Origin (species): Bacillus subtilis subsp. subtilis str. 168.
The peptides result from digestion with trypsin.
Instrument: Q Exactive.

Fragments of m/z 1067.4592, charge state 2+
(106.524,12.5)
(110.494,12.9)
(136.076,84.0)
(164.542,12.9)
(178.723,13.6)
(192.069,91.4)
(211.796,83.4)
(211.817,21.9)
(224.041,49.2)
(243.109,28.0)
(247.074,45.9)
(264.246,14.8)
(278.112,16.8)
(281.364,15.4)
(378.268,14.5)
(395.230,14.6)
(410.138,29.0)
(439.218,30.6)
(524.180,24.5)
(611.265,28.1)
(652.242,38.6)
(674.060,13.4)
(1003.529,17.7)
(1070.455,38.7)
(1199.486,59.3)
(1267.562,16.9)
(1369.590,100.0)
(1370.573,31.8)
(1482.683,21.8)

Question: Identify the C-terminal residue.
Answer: K, lysine.

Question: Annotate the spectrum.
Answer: 136.076: immonium Y | 243.109: NQ internal | 247.074: b2 | 278.112: YN internal | 410.138: b3 | 439.218: y3 | 524.180: b4 | 611.265: y5 | 652.242: b5 | 1199.486: y10 | 1369.590: y12 | 1482.683: y13

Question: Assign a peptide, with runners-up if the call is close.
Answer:
1. MDYNQLGIEAMQEGDYEK: high, 99%

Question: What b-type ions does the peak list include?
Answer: b2, b3, b4 and b5.

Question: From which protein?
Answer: Tetratricopeptide repeat protein (HIR78_16145, A0A6M4JMA5), residues 1 to 18.